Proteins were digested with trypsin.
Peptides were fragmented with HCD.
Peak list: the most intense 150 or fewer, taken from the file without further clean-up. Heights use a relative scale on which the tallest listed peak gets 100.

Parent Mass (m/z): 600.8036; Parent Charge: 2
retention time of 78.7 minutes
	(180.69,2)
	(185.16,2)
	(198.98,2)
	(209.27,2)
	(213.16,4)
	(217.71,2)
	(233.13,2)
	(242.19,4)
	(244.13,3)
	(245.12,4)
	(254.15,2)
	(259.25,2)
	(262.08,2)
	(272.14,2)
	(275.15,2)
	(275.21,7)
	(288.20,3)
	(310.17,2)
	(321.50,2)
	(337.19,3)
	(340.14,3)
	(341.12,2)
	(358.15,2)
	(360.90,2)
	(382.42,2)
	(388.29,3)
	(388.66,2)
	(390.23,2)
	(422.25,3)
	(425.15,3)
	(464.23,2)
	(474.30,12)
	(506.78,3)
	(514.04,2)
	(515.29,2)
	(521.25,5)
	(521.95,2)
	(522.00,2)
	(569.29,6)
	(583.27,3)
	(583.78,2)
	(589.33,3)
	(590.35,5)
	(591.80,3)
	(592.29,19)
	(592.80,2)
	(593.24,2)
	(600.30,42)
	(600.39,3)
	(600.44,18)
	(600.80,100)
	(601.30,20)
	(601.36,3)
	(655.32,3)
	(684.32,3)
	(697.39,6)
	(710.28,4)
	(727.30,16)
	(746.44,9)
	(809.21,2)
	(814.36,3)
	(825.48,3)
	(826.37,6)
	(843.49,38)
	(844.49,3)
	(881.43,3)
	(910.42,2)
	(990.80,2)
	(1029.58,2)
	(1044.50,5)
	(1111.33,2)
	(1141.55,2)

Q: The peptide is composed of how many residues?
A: Its length is 9 residues.

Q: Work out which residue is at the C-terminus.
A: R, that is, arginine.

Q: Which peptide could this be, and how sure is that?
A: RYYEDVLSR
How sure: very strong

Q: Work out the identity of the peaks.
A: 245.12 y2-NH3+, 474.30 y4+, 589.33 y5+, 591.80 precursor-H2O++, 592.29 precursor-NH3++, 592.80 precursor-NH3++ 13C, 600.80 precursor++, 601.30 precursor++ 13C, 710.28 b5-NH3+, 727.30 b5+, 826.37 b6+, 881.43 y7+, 1044.50 y8+

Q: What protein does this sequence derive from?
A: Maltokinase (treS, Q8KAR7), residues 822 to 830.

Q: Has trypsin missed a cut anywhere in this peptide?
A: Missed sites: 1, after R1.